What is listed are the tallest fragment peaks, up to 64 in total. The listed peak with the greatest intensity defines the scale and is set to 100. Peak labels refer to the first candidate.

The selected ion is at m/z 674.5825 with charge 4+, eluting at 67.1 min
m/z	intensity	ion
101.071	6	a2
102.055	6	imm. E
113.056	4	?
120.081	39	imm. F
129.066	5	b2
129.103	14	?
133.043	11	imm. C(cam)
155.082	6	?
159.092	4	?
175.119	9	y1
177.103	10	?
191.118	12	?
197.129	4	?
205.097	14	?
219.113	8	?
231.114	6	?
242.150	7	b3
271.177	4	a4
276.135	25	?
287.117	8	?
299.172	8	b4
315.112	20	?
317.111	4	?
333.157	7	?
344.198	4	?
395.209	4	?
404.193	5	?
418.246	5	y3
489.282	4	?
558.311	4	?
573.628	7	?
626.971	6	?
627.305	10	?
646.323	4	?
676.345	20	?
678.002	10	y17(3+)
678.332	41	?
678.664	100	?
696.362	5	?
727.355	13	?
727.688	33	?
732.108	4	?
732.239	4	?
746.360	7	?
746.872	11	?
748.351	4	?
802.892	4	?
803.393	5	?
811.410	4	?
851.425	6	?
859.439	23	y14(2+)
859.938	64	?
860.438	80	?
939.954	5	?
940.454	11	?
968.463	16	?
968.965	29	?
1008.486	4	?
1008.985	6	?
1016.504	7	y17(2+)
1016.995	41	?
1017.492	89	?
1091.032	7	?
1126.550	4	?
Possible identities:
* GAIGFAFPGC[+57.0215]PETFEKPQQQSSRR - 90%
Chemical formula: C118H179N35O36S | Error: +1.3 ppm | Share of listed intensity explained: 15% | Backbone bonds with an ion: 7 of 23 | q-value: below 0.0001 | Precursor neutral mass: 2694.301 Da | Stretches of unproven order: G1-A2, F5-F7, P8-C10, P11-S21, S22-R23

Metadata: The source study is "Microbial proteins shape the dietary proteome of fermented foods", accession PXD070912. Bead-beating lysis in 5% SDS, S-Trap digestion with trypsin, 1 µg peptides on 75 cm PepMap C18 nanoLC, 140 min gradient, Orbitrap Exploris 480 DDA top-15. Sample details: material: tempeh; extract: SDS lysate, S-Trap tryptic peptides. The digestion used trypsin. Recorded with HCD fragmentation (instrument: Orbitrap Exploris 480).